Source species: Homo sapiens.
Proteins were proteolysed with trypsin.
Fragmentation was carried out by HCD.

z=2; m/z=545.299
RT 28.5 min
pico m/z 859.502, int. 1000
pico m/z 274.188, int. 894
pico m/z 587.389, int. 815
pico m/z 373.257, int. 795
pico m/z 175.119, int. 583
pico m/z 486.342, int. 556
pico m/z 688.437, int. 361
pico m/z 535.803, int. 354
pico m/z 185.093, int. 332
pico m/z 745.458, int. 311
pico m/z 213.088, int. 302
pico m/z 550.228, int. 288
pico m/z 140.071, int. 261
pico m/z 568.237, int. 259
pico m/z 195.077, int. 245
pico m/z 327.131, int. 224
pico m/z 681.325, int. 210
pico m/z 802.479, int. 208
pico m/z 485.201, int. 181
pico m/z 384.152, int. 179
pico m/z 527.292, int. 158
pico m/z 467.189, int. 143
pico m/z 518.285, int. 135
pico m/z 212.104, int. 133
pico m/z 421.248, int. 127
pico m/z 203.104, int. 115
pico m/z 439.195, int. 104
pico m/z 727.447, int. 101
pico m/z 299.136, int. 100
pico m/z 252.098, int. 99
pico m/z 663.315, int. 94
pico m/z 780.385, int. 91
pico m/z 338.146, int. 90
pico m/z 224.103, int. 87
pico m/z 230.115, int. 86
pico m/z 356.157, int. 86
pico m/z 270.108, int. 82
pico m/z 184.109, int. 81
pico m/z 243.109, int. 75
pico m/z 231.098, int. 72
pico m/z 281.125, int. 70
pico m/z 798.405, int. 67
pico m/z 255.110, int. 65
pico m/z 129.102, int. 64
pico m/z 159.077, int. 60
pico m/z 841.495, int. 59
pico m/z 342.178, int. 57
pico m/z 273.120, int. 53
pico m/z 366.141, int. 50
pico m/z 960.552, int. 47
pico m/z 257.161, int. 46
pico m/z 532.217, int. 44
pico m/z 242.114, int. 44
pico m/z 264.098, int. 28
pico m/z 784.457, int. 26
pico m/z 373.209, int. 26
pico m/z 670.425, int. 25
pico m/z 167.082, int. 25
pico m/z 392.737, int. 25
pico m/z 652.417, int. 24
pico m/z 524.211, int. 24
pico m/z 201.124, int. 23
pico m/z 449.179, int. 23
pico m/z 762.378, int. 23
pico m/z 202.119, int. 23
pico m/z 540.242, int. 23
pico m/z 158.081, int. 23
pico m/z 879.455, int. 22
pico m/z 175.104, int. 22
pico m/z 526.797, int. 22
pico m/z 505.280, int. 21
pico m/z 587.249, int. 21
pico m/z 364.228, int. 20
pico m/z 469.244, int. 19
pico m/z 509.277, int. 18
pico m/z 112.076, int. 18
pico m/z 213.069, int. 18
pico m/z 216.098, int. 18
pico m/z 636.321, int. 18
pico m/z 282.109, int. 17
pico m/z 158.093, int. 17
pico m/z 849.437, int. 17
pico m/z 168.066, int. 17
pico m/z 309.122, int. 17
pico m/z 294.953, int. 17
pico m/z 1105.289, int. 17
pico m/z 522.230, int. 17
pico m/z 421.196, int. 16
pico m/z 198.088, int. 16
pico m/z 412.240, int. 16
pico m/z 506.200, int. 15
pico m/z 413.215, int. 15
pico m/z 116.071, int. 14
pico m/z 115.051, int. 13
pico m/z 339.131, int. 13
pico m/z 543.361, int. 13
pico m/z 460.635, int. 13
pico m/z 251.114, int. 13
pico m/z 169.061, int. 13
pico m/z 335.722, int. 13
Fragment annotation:
  859.502 y9
  274.188 y2
  587.389 y5
  373.257 y3
  175.119 y1
  486.342 y4
  688.437 y6
  745.458 y7
  213.088 b2-H2O
  327.131 b4-H2O
  802.479 y8
  485.201 b6-H2O
  384.152 b5-H2O
  421.248 y9-H2O^2+
  203.104 a2
  727.447 y7-H2O
  270.108 b3-H2O
  231.098 b2
  798.405 b9-H2O
  159.077 int(TG)
  841.495 y9-H2O
  273.120 int(TGGG)
  960.552 y10
  257.161 y2-NH3
  373.209 int(GTTL)
  670.425 y6-H2O
  392.737 y8-H2O^2+
  364.228 y7-H2O^2+
  216.098 int(TGG)
  158.093 y1-NH3
  198.088 int(TGG-H2O)
  115.051 int(GG)
Plausible peptides:
  Q[+0.9840]TGGGTTLVVR (confidence 98%)
PTMs: deamidation on Q1; Intensity explained: 61%; Bonds covered: 10 of 10; Source protein: Immunoglobulin superfamily member 6 (IGSF6, O95976); Organism: Homo sapiens; Precursor neutral mass: 1088.583 Da